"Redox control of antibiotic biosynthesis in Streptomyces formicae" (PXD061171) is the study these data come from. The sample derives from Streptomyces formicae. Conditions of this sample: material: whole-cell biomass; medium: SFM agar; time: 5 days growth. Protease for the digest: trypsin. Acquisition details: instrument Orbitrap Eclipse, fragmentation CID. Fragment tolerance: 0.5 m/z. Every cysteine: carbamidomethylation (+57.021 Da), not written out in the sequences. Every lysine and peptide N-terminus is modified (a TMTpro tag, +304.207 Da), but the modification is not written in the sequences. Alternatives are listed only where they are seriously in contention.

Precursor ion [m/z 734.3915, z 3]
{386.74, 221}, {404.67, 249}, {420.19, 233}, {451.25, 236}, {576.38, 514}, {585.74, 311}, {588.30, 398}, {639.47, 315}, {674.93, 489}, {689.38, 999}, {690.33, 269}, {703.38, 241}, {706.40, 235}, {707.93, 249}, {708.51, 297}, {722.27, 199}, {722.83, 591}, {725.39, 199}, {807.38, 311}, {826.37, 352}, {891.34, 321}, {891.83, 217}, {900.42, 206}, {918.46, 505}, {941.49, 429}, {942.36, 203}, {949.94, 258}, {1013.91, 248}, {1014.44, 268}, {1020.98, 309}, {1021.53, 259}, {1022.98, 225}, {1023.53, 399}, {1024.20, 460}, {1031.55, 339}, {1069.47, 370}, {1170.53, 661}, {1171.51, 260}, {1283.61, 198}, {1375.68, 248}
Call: DGVLTQITQDHTWVQR
Confidence: 0.98
Share of listed intensity explained: 57%
Cleavages seen: 11 of 15
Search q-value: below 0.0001
Measured neutral mass: 2200.153 Da
Interpreted peaks:
{386.74, 221} <n/a>, {404.67, 249} <n/a>, {420.19, 233} <b1>, {451.25, 236} <n/a>, {576.38, 514} <b3>, {585.74, 311} <y9^2>, {588.30, 398} <y4>, {639.47, 315} <n/a>, {674.93, 489} <n/a>, {689.38, 999} <y5 or b4>, {690.33, 269} <n/a>, {703.38, 241} <n/a>, {706.40, 235} <y11^2>, {707.93, 249} <n/a>, {708.51, 297} <n/a>, {722.27, 199} <n/a>, {722.83, 591} <n/a>, {725.39, 199} <n/a>, {807.38, 311} <b12^2>, {826.37, 352} <y6>, {891.34, 321} <y15^2>, {891.83, 217} <n/a>, {900.42, 206} <b13^2 or b6-H2O>, {918.46, 505} <b6>, {941.49, 429} <y7>, {942.36, 203} <y7 iso1>, {949.94, 258} <b14^2>, {1013.91, 248} <b15^2>, {1014.44, 268} <n/a>, {1020.98, 309} <n/a>, {1021.53, 259} <n/a>, {1022.98, 225} <n/a>, {1023.53, 399} <n/a>, {1024.20, 460} <n/a>, {1031.55, 339} <b7>, {1069.47, 370} <y8>, {1170.53, 661} <y9>, {1171.51, 260} <y9 iso1>, {1283.61, 198} <y10>, {1375.68, 248} <b10>